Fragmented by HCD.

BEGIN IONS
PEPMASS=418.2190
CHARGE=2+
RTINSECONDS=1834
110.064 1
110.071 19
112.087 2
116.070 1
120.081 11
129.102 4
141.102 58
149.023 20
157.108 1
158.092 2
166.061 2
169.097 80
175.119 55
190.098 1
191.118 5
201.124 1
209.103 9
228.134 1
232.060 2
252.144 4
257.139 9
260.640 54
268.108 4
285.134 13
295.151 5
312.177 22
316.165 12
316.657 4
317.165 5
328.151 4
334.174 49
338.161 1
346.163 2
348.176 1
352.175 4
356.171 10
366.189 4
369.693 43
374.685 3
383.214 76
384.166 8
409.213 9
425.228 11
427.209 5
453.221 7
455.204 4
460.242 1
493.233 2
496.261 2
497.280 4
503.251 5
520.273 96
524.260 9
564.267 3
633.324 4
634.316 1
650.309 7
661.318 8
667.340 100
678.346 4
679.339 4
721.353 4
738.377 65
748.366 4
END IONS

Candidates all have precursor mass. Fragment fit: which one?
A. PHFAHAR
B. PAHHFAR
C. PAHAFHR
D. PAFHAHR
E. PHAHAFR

The peptide is PAFHAHR (D). Matching b and y ions: 6 for A, 7 for B, 9 for C, 14 for D and 4 for E.

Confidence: 99%
Annotated peaks:
110.071 immonium H
112.087 immonium R-17
120.081 immonium F
141.102 a(2)
157.108 y(1)-18
158.092 y(1)-17
169.097 b(2)
175.119 y(1)
209.103 HA internal
257.139 FH-28 internal
260.640 y(4)^2+
285.134 FH internal
295.151 y(2)-17
312.177 y(2)
316.165 b(3)
334.174 y(5)^2+
346.163 HAH internal
356.171 AFH internal
366.189 y(3)-17
369.693 y(6)^2+
383.214 y(3)
409.213 precursor-18^2+
425.228 a(4)
427.209 AFHA internal
453.221 b(4)
493.233 FHAH internal
503.251 y(4)-17
520.273 y(4)
524.260 b(5)
633.324 a(6)
650.309 y(5)-17
661.318 b(6)
667.340 y(5)
721.353 y(6)-17
738.377 y(6)